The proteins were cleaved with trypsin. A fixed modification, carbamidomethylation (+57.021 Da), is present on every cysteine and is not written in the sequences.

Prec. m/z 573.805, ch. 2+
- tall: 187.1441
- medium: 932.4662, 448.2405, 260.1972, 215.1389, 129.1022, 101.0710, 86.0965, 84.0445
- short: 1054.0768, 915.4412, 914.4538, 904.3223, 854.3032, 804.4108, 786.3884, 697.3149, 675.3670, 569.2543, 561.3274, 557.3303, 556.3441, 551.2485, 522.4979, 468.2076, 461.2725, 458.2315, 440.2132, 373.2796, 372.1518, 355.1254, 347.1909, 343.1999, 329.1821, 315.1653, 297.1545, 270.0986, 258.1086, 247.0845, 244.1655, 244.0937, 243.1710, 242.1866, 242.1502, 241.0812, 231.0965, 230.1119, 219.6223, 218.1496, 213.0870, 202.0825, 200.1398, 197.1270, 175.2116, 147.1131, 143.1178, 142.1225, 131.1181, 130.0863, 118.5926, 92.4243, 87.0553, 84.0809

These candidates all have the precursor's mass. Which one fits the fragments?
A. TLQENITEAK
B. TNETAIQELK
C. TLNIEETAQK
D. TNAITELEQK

A. Matched b and y ions by option: 10 for A, 2 for B, 4 for C and 1 for D.

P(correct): 0.99
Peak identities: 84.0445 [E-H2O immonium] | 84.0809 [K-NH3 immonium] | 86.0965 [L/I immonium] | 87.0553 [N immonium] | 101.0710 [Q immonium] | 129.1022 [y1-H2O] | 130.0863 [y1-NH3] | 147.1131 [y1] | 187.1441 [a2] | 197.1270 [b2-H2O] | 200.1398 [y2-H2O] | 213.0870 [internal TE-H2O] | 215.1389 [b2] | 218.1496 [y2] | 230.1119 [internal QE-CO] | 231.0965 [internal TE] | 242.1502 [internal LQ] | 244.0937 [internal EN] | 258.1086 [internal QE] | 329.1821 [y3-H2O] | 343.1999 [b3] | 347.1909 [y3] | 372.1518 [internal QEN] | 448.2405 [y4] | 561.3274 [y5] | 569.2543 [b5-NH3] | 675.3670 [y6] | 804.4108 [y7] | 914.4538 [y8-H2O] | 915.4412 [y8-NH3] | 932.4662 [y8]